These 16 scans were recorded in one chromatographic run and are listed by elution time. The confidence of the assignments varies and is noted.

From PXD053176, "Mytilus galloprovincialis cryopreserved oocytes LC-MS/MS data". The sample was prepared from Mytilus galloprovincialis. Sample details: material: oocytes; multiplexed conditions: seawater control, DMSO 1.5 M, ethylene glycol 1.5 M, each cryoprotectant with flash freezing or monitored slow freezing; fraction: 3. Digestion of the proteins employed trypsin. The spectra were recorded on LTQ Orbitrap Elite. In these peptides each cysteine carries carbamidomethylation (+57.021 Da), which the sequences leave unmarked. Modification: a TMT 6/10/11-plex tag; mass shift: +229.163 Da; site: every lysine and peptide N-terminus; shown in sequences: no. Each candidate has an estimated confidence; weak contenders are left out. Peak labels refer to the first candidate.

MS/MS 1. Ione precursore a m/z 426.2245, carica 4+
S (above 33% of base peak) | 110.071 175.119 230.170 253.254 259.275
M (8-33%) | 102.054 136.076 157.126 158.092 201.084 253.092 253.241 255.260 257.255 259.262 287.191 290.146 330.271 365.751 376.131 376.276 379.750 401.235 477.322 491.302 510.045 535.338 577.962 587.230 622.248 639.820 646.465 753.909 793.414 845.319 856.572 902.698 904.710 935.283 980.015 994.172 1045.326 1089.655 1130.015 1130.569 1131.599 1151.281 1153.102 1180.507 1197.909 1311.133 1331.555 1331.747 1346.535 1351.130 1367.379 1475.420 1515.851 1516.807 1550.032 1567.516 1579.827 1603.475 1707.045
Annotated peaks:
175.119,y1 +R
290.146,y2 +D
587.230,y4 +CH
845.319,y6 +EE
287.191,b1 +G
401.235,b2 +N
379.750,b3^2 +K
158.092,y1-NH3
102.054,imm E
110.071,imm H
230.170,whole tag
Sequences that fit: {"GNKVEECHDR": "very likely, 90%"}
Chemical formula: C64[13C]8H118N20[15N]2O23S | Backbone bonds with an ion: 7 of 9 | Source protein: RING-type domain-containing protein (MGAL_10B054910, A0A8B6H188) | Position in protein: 850-859

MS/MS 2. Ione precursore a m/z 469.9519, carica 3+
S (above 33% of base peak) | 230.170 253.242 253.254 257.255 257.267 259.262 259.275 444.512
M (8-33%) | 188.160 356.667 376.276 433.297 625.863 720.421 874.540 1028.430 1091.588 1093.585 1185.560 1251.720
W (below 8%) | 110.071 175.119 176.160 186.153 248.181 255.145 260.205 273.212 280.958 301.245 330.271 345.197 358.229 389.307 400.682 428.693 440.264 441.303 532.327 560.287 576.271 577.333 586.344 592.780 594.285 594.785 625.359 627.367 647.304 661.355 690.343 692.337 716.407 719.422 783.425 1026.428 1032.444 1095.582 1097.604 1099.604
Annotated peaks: no assignments
Sequences that fit: unidentified

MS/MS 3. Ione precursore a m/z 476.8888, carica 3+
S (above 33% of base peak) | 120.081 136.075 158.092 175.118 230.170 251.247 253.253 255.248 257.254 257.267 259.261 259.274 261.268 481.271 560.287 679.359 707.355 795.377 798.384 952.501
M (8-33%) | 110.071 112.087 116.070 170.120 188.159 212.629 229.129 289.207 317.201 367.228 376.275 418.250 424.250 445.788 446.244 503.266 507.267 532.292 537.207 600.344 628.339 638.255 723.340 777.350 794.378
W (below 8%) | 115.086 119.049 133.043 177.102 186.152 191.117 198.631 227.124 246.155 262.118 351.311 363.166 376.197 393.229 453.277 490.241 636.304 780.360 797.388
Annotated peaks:
175.118,y1 +R
537.207,y4 +CSD
638.255,y5 +T
367.228,b1 +H
424.250,b2 +G
212.629,b2^2
481.271,b3 +G
628.339,b4 +F
158.092,y1-NH3
453.277,a3
600.344,a4
262.118,int GGF
110.071,imm H
112.087,imm R-NH3
120.081,imm F
133.043,imm C(cam)
136.075,imm Y
230.170,whole tag
Sequences that fit: {"HGGFYTCSDR": "very likely, 90%"}
Chemical formula: C58[13C]4H90N17[15N]O19S | Backbone bonds with an ion: 7 of 9

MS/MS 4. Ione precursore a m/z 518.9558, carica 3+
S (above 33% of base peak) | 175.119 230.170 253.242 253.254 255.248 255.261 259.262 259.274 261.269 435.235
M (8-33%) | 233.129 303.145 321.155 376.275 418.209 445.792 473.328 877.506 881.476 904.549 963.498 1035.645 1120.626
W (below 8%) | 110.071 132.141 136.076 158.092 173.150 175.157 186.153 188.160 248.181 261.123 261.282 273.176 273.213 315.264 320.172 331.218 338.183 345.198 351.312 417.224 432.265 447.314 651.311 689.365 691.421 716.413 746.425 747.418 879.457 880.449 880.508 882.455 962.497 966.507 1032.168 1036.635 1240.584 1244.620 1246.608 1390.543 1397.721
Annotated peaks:
175.119,y1 +R
338.183,y2 +Y
435.235,y3 +P
651.311,y5 +TD
331.218,b1 +T
432.265,b2 +T
904.549,b4 +KD
1120.626,b6 +TD
158.092,y1-NH3
320.172,y2-H2O
321.155,y2-NH3
417.224,y3-H2O
418.209,y3-NH3
689.365,int KDTD
136.076,imm Y
230.170,whole tag
Sequences that fit: {"TTKDTDPYR": "very likely, 95%"}
Chemical formula: C62[13C]8H113N15[15N]2O22 | Backbone bonds with an ion: 6 of 8 | Source protein: Neutral alpha-glucosidase AB (MGAL_10B088361, A0A8B6E2Z9) | Position in protein: 265-273

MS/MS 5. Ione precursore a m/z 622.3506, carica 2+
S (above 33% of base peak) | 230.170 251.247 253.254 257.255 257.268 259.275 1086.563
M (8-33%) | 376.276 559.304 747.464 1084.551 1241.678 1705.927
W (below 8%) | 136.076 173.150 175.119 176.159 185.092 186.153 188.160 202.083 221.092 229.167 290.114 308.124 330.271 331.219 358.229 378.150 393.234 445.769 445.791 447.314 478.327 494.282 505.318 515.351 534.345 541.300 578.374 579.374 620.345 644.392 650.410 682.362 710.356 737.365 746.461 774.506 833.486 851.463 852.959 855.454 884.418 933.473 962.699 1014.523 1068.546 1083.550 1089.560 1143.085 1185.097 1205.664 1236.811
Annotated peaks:
376.276,y1 +K
447.314,y2 +A
534.345,y3 +S
851.463,y6 +TSE
393.234,b1 +Y
494.282,b2 +T
710.356,b4 +SE
682.362,a4
136.076,imm Y
230.170,whole tag
Sequences that fit: {"YTSESAK": "likely, 65%"}

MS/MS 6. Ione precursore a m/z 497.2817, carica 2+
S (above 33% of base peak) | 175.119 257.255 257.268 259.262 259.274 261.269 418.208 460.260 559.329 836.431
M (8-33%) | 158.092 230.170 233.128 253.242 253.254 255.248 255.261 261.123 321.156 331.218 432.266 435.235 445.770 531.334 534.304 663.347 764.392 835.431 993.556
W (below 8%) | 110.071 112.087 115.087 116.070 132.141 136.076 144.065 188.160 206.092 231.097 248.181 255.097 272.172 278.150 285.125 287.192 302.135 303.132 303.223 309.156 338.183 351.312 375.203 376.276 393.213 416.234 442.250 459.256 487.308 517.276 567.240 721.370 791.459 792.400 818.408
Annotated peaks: no assignments
Sequences that fit: none found

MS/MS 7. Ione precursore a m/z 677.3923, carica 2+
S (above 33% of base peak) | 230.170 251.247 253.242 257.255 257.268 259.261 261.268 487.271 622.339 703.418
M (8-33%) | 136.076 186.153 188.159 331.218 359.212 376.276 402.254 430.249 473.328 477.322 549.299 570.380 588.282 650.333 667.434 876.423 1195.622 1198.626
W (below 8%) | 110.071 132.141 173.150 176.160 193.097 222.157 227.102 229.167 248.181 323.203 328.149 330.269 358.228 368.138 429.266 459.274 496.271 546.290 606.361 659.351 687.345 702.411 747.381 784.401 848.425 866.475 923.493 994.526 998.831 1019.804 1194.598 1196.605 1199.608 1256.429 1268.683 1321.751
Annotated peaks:
376.276,y1 +K
473.328,y2 +P
570.380,y3 +P
667.434,y4 +P
588.282,b4
687.345,b5 +V
784.401,b6 +P
659.351,a5
230.170,whole tag
Sequences that fit: {"GEGDVPPPK": "likely, 65%"}

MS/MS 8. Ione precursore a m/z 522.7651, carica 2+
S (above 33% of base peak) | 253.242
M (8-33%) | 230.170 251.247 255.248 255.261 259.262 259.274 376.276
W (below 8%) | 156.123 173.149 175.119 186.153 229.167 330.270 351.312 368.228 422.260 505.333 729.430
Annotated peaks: no assignments
Sequences that fit: unidentified

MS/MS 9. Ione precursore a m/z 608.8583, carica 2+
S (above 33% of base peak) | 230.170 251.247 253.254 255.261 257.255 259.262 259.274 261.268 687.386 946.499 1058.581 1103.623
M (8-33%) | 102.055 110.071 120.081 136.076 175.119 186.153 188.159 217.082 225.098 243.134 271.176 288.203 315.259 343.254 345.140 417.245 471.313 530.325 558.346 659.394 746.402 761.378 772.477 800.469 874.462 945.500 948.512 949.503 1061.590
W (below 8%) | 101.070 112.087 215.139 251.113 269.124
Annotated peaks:
288.203,y2 +RL
417.245,y3 +E
530.325,y4 +L
746.402,y6 +SE
874.462,y7 +Q
343.254,b1 +L
471.313,b2 +Q
558.346,b3 +S
687.386,b4 +E
800.469,b5 +L
271.176,y2-NH3
315.259,a1
659.394,a4
772.477,a5
101.070,imm Q
102.055,imm E
112.087,imm R-NH3
230.170,whole tag
Sequences that fit: {"LQSELERL": "very likely, 85%"}
Chemical formula: C50[13C]4H94N13[15N]O17 | Backbone bonds with an ion: 6 of 7

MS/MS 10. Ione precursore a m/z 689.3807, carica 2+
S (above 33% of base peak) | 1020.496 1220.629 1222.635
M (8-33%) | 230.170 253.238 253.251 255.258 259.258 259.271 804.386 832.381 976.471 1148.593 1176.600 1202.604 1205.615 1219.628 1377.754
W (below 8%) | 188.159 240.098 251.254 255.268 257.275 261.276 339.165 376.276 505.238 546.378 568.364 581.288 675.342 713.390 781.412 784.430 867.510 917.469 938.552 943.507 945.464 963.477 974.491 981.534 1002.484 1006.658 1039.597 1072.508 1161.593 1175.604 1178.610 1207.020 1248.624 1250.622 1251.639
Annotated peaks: no assignments
Sequences that fit: unidentified

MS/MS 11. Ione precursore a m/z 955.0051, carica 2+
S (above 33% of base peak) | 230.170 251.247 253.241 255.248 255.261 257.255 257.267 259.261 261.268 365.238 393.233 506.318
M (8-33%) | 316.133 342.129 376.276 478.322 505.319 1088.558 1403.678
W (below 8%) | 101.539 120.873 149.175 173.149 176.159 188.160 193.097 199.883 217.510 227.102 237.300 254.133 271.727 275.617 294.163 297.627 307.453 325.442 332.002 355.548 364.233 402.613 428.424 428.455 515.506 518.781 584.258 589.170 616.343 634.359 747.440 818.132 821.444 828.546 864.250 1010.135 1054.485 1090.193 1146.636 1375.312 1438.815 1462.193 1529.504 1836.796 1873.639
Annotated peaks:
376.276,y1 +K
505.319,y2 +E
634.359,y3 +E
747.440,y4 +L
1088.558,y7 +PED
1403.678,y10 +PMS
393.233,b1 +Y
506.318,b2 +L
821.444,b5 +PMS
616.343,y3-H2O
365.238,a1
478.322,a2
316.133,int PMS
342.129,int PED
584.258,int PEDLE
230.170,whole tag
Sequences that fit: {"YLPMSPEDLEEK": "very likely, 90%"}
Chemical formula: C80[13C]8H139N15[15N]2O27S | Backbone bonds with an ion: 7 of 11 | Source protein: Metaxin (MGAL_10B080881, A0A8B6C5T7) | Position in protein: 244-255

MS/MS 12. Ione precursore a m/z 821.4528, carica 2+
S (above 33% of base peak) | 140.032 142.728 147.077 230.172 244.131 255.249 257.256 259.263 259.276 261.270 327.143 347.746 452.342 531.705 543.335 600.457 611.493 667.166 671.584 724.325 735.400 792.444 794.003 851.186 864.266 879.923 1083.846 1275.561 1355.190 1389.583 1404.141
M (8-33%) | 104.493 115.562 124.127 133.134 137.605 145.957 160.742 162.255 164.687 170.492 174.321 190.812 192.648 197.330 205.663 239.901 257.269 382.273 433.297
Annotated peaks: no assignments
Sequences that fit: no confident match

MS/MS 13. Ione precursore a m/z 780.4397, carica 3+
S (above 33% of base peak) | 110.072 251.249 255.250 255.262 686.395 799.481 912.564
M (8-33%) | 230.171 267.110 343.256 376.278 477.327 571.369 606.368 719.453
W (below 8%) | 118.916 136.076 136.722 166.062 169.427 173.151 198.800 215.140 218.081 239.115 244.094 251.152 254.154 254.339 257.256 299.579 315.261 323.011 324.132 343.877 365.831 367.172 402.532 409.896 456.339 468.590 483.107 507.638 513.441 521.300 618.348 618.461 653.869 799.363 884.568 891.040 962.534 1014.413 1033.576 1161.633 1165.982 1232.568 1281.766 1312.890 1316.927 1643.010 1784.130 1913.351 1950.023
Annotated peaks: no assignments
Sequences that fit: not identified

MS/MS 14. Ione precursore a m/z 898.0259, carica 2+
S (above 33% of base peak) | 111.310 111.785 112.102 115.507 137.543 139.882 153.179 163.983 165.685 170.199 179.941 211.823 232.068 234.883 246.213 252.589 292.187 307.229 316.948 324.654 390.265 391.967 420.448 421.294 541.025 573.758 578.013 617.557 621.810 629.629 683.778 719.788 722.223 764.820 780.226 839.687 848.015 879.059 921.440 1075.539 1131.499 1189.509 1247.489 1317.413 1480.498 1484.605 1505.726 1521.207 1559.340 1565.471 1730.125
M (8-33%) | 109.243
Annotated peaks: no assignments
Sequences that fit: unidentified

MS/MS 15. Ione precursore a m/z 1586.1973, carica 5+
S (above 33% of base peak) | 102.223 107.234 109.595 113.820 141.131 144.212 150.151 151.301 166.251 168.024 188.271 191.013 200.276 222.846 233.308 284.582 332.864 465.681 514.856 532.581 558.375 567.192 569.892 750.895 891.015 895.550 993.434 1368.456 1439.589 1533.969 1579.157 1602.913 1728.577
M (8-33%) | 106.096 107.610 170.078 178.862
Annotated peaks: no assignments
Sequences that fit: unassigned

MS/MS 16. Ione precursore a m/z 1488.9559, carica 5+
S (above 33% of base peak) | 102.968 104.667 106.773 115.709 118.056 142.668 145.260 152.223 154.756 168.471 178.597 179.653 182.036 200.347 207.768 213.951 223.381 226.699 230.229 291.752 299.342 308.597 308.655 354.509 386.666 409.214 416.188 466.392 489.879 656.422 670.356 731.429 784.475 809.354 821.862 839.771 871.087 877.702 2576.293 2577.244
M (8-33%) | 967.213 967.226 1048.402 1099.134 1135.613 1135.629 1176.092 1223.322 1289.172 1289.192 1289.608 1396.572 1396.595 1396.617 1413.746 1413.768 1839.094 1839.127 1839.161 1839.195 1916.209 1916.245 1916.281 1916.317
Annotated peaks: no assignments
Sequences that fit: no confident match